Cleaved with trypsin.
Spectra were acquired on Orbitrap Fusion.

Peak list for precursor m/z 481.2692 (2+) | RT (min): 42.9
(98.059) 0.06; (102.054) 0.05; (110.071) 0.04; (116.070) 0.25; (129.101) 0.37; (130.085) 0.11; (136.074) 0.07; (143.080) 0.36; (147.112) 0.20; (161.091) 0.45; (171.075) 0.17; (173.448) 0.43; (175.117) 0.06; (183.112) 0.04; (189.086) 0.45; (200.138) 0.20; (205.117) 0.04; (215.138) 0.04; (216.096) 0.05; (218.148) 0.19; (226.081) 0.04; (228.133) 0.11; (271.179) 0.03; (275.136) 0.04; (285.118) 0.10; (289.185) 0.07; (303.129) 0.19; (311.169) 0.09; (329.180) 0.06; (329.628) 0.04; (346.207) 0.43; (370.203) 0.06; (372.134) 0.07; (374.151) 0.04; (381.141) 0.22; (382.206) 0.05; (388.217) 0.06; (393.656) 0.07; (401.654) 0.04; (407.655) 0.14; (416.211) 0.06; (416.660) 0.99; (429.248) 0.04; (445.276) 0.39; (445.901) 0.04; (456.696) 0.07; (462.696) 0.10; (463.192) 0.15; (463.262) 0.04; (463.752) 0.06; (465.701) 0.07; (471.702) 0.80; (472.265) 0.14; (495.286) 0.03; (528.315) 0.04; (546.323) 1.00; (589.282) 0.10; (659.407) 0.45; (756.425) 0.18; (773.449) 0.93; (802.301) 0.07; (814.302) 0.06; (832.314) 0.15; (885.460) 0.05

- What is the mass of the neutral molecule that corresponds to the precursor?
  Take the m/z, subtract 1.00728, multiply what remains by 2, and you get 960.524 Da.

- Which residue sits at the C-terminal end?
  Lysine, written K.

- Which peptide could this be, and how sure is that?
    STNLTVGAAK	99%

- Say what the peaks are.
  y1-H2O (129.101); y1-NH3 (130.085); int. AA (143.080); y1 (147.112); a2 (161.091); b2-H2O (171.075); b2 (189.086); y2-H2O (200.138); int. LT (215.138); int. TN (216.096); y2 (218.148); int. NL (228.133); a3 (275.136); b3-H2O (285.118); y3 (289.185); b3 (303.129); y4-NH3 (329.180); y4 (346.207); a4 (388.217); b4 (416.211); y5 (445.276); prec-H2O++ (472.265); y6-H2O (528.315); y6 (546.323); y7 (659.407); y8-NH3 (756.425); y8 (773.449)

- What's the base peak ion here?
  m/z 546.323, ion y6, the last 6 residues (TVGAAK), charge 1+.

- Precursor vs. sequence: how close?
  m/z calculated: 481.2693. Resulting error: -0.2 ppm.

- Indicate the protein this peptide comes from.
  VanW-like protein (CLOSTASPAR_06752, C0DBU5, [Clostridium] asparagiforme), residues 50 to 59.

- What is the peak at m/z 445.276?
  m/z: 445.276 | Ion: y5 | Description: the last 5 residues (VGAAK), charge 1+